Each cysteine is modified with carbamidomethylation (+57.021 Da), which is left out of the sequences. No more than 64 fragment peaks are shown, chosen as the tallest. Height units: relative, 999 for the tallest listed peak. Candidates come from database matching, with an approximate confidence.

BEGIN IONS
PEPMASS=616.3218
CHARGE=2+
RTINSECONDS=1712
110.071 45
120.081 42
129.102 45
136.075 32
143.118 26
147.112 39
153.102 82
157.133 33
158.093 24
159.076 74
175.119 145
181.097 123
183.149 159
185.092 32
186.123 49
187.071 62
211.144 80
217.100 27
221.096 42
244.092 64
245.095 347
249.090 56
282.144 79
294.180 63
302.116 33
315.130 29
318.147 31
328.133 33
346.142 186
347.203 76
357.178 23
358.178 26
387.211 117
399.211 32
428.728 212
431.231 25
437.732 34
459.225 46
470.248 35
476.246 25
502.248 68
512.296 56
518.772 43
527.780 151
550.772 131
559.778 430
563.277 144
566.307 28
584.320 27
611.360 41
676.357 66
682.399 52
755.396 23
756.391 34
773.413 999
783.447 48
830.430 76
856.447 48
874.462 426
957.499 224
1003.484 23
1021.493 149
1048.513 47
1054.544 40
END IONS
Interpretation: LPM[Oxidation]TPLSETAR
How sure: confident, 99%
PTMs: oxidation on M3 | Elemental formula: C52H90N14O18S | Calculated monoisotopic mass: 1230.6278 Da | Measured neutral mass: 1230.629 Da | Order not fixed by the main ion series: T9-A10
Peak annotations: y1 +R = 175.119, y3 +TA = 347.203, y4 +E = 476.246, y5 +S = 563.277, y5++ = 282.144, y6 +L = 676.357, y7 +P = 773.413, y7++ = 387.211, y8 +T = 874.462, y8++ = 437.732, y9 +M[Oxidation] = 1021.493, y10++ +P = 559.778, b2 +LP = 211.144, b3 +M[Oxidation] = 358.178, b4 +T = 459.225, b7 +PLS = 756.391, y1-NH3 = 158.093, y7-H2O = 755.396, y8-H2O = 856.447, y8-H2O++ = 428.728, y9-CH4SO = 957.499, y9-H2O = 1003.484, y9-H2O++ = 502.248, y10-CH4SO = 1054.544, y10-CH4SO++ = 527.780, y10-H2O++ = 550.772, b3-CH4SO = 294.180, a2 = 183.149, a4 = 431.231, prec-CH4SO++ = 584.320, int PM[Oxidation]-CO = 217.100, int M[Oxidation]T-CO = 221.096, int PM[Oxidation] = 245.095, int M[Oxidation]T = 249.090, int PM[Oxidation]T-H2O = 328.133, int PM[Oxidation]T = 346.142

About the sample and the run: The enzyme used for digestion was trypsin. Note that the data were acquired on Q Exactive with HCD fragmentation.